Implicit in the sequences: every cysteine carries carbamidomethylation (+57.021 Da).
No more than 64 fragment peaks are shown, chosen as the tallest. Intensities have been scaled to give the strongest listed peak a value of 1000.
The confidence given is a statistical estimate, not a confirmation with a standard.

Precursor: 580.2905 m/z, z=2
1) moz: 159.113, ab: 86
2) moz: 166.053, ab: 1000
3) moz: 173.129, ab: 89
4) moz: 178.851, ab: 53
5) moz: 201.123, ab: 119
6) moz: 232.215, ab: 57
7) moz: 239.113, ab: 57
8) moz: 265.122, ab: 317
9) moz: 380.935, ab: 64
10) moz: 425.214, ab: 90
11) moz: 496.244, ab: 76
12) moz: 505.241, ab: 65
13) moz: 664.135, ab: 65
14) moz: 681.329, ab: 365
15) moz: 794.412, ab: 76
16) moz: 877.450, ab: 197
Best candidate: SVTHANALTVM(+15.99), probability 99%
Chemical formula: C48H82N14O17S; Calculated monoisotopic mass: 1158.5703 Da; Mass error: -3.3 ppm; Backbone bonds with an ion: 6 of 10; Observed mass: 1158.566 Da; Termini: one end was not made by the enzyme; Residues the ladder does not order: S1-H4, N6-A7
Assignments:
166.053  y1
265.122  y2
425.214  b4
496.244  b5
681.329  b7
794.412  b8
201.123  y2-CH4SO
877.450  b9-H2O
159.113  a2
239.113  int(TH)

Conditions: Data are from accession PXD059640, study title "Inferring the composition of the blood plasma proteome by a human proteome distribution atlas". Source organism: Homo sapiens. Protease for the digest: trypsin. Spectra were acquired by HCD fragmentation; the instrument was Q Exactive.